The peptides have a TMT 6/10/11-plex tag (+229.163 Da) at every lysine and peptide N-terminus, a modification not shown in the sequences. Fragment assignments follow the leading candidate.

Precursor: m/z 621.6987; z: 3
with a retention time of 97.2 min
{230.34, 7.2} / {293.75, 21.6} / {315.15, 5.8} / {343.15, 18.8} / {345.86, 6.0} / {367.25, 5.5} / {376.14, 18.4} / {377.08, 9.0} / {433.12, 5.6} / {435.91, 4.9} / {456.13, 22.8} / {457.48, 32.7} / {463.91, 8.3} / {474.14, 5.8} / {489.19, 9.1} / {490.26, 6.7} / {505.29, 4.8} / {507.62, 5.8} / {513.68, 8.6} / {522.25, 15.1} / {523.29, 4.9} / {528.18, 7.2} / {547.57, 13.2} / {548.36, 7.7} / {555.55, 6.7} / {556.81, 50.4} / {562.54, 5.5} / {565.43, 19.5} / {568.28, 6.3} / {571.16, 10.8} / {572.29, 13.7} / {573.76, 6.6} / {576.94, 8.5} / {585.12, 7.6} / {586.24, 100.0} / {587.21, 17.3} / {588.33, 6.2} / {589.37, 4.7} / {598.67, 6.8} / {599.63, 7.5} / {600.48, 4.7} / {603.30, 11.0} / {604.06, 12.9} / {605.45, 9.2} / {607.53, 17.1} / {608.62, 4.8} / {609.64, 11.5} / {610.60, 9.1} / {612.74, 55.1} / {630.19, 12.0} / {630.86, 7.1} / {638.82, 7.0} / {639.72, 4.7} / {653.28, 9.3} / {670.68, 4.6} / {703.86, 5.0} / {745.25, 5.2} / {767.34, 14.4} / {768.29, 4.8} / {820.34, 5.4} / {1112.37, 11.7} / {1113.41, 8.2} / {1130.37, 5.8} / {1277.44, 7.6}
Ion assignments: y1 +K = 376.14, y2 +L = 489.19, y3 +P = 586.24, y3 2+ = 293.75, y4 2+ +F = 367.25, y5 +S = 820.34, y10 2+ = 703.86, b4 = 653.28, b5 +N = 767.34, b6 2+ +F = 457.48, b7 2+ +E = 522.25, b8 +S = 1130.37, b9 +F = 1277.44, y3-H2O = 568.28, b8-H2O 2+ = 556.81, b9-H2O 2+ = 630.19, b7-H2O 2+ or b7-NH3 2+ = 513.68, y3 M+1 = 587.21, b5 M+1 = 768.29
Candidate: NLPVNFESFPLK (confidence 99%)
Mods: only the fixed ones
Precursor mass error: +1.9 ppm
Bonds covered: 9 of 11
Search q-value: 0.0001
Neutral mass: 1862.074 Da

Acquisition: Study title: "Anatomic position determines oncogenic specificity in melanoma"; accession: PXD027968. The sample is from Homo sapiens. Recorded for this sample: strain: WM3918; material: melanoma cells; genotype: CRKL overexpression; extract: anti-V5 immunoprecipitation; multiplexed groups: V5-tagged CRKL bait (6 replicates) and untagged CRKL control (5 replicates). Protease used: trypsin. Fragmentation: CID; instrument: Orbitrap Fusion Lumos. Low-resolution MS/MS; allow 0.5 m/z on fragment masses.